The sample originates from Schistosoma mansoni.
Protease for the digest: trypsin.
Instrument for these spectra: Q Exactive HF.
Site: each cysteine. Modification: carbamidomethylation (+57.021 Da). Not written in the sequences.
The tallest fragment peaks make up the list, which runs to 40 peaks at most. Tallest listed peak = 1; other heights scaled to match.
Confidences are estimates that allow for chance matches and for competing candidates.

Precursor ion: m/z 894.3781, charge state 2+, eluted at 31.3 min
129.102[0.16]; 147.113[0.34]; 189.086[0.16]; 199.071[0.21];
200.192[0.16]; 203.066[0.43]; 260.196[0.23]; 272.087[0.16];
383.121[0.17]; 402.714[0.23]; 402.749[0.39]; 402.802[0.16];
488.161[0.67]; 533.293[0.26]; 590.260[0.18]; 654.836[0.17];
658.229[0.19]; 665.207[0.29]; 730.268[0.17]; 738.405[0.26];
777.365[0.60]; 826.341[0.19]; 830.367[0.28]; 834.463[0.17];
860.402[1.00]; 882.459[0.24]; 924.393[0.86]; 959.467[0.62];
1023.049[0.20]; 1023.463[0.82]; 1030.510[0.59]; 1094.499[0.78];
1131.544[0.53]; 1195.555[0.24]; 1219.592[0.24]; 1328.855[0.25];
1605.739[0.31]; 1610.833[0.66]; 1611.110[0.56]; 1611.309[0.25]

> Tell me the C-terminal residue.
K = lysine.

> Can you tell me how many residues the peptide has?
Length: 17 residues.

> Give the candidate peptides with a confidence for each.
- ESSDSSTAVM[+15.9949]EDSADIK - 99%

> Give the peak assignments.
y1 (147.113) | y2 (260.196) | y5 (533.293) | y7 (777.365) | y8 (924.393) | y9 (1023.463) | y10 (1094.499) | y11 (1195.555) | y1-H2O (129.102) | y8-CH4SO (860.402) | y9-CH4SO (959.467) | y10-CH4SO (1030.510) | y11-CH4SO (1131.544) | b2-H2O (199.071) | b5-H2O (488.161) | a2 (189.086)

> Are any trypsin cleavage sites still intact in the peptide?
No.

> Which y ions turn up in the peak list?
y1, y2, y5, y7, y8, y9, y10 and y11.

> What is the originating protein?
calcium/calmodulin-dependent protein kinase (A0A3Q0KCB8), residues 336 to 352; it is shared, with other genes numbering 2.